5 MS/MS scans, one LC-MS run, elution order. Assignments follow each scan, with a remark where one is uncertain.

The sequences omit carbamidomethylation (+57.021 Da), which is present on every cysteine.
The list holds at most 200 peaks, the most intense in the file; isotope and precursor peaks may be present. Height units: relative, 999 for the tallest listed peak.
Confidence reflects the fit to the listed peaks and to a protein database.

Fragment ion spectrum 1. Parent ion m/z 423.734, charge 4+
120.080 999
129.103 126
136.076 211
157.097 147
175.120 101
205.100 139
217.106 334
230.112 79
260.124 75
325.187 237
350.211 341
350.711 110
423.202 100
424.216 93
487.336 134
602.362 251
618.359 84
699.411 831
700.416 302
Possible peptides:
- QTLLFSATMPDAIKR [strong, 90%]
Chemical formula: C75H126N20O22S
Explained intensity: 74%
Backbone bonds with an ion: 5 of 14
Protein match: DEAD-box ATP-dependent RNA helicase CshA (cshA, A0AAX1K0W5)
Position in protein: 176-190
Fragment annotation:
175.120 y1 +R
487.336 y4 +AIK
602.362 y5 +D
699.411 y6 +P
350.211 y6(2+)
230.112 b2 +QT
325.187 b3-18
260.124 SAT internal
120.080 immonium F
350.711 y6(2+) isotope
700.416 y6 isotope

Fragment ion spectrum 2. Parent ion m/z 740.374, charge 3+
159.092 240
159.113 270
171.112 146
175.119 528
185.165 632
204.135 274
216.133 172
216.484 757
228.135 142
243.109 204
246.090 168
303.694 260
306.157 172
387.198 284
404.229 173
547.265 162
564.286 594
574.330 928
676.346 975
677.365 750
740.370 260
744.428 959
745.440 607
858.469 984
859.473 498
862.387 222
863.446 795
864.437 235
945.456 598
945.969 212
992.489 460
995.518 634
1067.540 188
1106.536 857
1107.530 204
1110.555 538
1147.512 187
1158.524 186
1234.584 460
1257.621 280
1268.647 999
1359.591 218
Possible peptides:
- NSKGEWFLFDHNGIAVTGAR [strong, 90%]
Chemical formula: C100H147N29O29
Explained intensity: 37%
Backbone bonds with an ion: 10 of 19
Fragment annotation:
175.119 y1 +R
404.229 y4 +TGA
574.330 y6 +AV
744.428 y8 +GI
858.469 y9 +N
995.518 y10 +H
1110.555 y11 +D
1257.621 y12 +F
945.456 y17(2+)
387.198 b4
547.265 y11-17(2+)
159.092 immonium W
859.473 y9 isotope

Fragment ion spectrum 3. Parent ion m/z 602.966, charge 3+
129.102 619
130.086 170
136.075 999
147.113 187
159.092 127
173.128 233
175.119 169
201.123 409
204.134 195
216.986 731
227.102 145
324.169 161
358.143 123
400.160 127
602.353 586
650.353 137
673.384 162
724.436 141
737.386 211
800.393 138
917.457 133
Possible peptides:
- GGPGMPEMLSLSSM[Oxidation]IVGK [strong, 90%]
Chemical formula: C76H131N19O25S3
Explained intensity: 31%
Backbone bonds with an ion: 5 of 17
Protein match: Dihydroxy-acid dehydratase (ilvD, Q8DRT7)
Position in protein: 446-463
Fragment annotation:
147.113 y1 +K
204.134 y2 +G
650.353 y6
737.386 y7 +S
400.160 b5
129.102 y1-18
130.086 y1-17
673.384 y7-64

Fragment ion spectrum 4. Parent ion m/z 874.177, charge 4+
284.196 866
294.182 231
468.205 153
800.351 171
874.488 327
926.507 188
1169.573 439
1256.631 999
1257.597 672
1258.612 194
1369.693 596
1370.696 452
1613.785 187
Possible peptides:
- LGIIDDDGIDHVFTGAELNELSDEEFQKVFK [weak, 60%]
- another sequence or form [weak, 40%]
Fragment annotation:
294.182 y2 +FK
1169.573 y9
1256.631 y10 +S
1369.693 y11 +L
284.196 b3 +LGI
1370.696 y11 isotope

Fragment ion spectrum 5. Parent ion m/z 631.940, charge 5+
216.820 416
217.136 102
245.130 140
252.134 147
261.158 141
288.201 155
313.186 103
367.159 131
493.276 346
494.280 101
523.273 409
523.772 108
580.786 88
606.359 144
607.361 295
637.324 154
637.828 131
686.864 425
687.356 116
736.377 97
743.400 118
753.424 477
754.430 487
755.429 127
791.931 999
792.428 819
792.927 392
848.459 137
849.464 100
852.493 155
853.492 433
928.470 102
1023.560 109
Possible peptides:
- LMVYTGAAGIDPATVLPLVIDAGTNREELR [strong, 90%]
Chemical formula: C139H231N37O44S
Explained intensity: 55%
Backbone bonds with an ion: 10 of 29
Protein match: Malolactic enzyme (IGS65_008360, A0AAX1K1Q5)
Position in protein: 164-193
Fragment annotation:
288.201 y2 +LR
523.273 y9(2+)
580.786 y10(2+) +D
637.324 y11(2+) +I
686.864 y12(2+) +V
743.400 y13(2+) +L
791.931 y14(2+) +P
848.459 y15(2+) +L
245.130 b2 +LM
736.377 b7
1023.560 y19-18(2+)
217.136 a2
313.186 AAGI internal
523.772 y9(2+) isotope
637.828 y11(2+) isotope
792.428 y14(2+) isotope
792.927 y14(2+) 2nd isotope

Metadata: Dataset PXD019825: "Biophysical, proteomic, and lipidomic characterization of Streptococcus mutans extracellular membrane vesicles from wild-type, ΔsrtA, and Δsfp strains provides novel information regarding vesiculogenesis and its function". Taxon: Streptococcus mutans serotype C. Conditions of this sample: material: cytoplasmic membrane; medium: Terleckyj defined medium; genotype: srtA deletion. Protein cleavage by trypsin. Tandem mass spectra were obtained on Q Exactive HF.